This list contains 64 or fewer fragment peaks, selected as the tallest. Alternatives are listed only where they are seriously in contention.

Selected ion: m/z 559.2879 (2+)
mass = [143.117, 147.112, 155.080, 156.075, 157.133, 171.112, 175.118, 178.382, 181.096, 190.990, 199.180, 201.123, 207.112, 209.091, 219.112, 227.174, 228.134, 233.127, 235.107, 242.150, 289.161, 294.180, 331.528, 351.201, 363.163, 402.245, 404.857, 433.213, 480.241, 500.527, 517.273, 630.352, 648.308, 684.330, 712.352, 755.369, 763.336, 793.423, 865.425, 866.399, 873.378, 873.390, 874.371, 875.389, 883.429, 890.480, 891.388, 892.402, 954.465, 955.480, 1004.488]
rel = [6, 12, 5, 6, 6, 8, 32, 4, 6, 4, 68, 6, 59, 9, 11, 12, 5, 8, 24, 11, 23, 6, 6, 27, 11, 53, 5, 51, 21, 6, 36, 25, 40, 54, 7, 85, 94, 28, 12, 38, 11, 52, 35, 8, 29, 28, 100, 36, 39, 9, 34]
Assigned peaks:
y1 175.118
y2 289.161
y3 402.245
y4 517.273
y5 648.308
y6 763.336
y7 891.388
y8 1004.488
b2 227.174
y7-H2O 873.390
y7-NH3 874.371
a2 199.180
int(IN) 228.134
int(LQ) 242.150
Peptide: LLQDMDINR
How sure: almost certain, 99%
Monoisotopic mass: 1116.5597 Da; Bonds covered: 8 of 8; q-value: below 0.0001

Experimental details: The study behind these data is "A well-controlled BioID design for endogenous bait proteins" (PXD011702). Organism: Homo sapiens. Proteolysis was carried out with trypsin. Measurements were performed with Q Exactive as the instrument. Note that fragments of known charge are reported as if singly charged.